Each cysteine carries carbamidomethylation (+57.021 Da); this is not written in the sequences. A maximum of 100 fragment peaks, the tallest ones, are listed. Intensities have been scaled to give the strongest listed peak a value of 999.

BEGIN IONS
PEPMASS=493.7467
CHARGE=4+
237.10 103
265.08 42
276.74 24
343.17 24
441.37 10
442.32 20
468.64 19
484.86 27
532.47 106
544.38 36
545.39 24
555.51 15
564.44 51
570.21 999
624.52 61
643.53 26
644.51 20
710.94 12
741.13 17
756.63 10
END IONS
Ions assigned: a2 at 237.10; b2 at 265.08; y4++ at 276.74; y13+++ at 532.47; y14+++ at 570.21; y15+++ at 624.52
Match: TYINKDQDIVDDYKNK
Match confidence: 90%
Elemental formula: C86H134N22O31
Monoisotopic mass: 1970.9585 Da
Precursor error: -0.4 ppm
Bond coverage: 4 of 15
From protein: GTP cyclohydrolase FolE2 (folE2, A6QEL9)
Measured neutral mass: 1970.958 Da

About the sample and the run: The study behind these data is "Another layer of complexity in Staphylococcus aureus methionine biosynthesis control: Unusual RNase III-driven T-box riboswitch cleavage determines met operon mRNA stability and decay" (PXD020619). The sample originates from Staphylococcus aureus subsp. aureus str. Newman. The digestion used trypsin. Expect fragment mass errors of up to 0.5 m/z.